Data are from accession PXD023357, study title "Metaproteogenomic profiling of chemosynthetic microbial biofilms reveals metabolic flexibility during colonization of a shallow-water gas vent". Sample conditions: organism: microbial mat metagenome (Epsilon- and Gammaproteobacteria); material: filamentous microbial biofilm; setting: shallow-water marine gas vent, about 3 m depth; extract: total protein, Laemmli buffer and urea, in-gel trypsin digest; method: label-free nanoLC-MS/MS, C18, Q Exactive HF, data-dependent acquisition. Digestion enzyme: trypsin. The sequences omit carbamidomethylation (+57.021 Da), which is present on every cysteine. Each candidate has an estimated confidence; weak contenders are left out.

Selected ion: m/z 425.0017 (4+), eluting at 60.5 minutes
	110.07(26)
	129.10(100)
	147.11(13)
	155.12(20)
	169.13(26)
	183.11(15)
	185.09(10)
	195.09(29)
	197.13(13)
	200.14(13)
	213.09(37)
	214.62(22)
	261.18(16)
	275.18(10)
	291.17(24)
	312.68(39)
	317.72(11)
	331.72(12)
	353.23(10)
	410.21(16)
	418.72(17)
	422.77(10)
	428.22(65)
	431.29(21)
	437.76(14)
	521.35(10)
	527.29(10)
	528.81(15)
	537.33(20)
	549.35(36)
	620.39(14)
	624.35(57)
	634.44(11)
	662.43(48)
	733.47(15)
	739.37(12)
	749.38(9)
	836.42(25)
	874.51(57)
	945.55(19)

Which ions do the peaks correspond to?
147.11 is y1 +K, 291.17 is y3 +GS, 428.22 is y4 +H, 214.62 is y4²⁺, 527.29 is y5 +V, 624.35 is y6 +P, 312.68 is y6²⁺, 739.37 is y7 +D, 836.42 is y8 +P, 418.72 is y8²⁺, 200.14 is b2 +KA, 431.29 is b8²⁺, 537.33 is b10²⁺ +PD, 129.10 is y1-H2O, 410.21 is y4-H2O, 183.11 is b2-NH3, 422.77 is b8-NH3²⁺, 528.81 is b10-NH3²⁺, 169.13 is internal PV-CO, 185.09 is internal PD-CO, 195.09 is internal HG, 197.13 is internal PV, 213.09 is internal PD, 353.23 is internal PVR, 549.35 is internal PVRPV, 662.43 is internal PVRPVL, 110.07 is Imm-H

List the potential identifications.
KAPVRPVLPDPVHGSK (confidence 99%)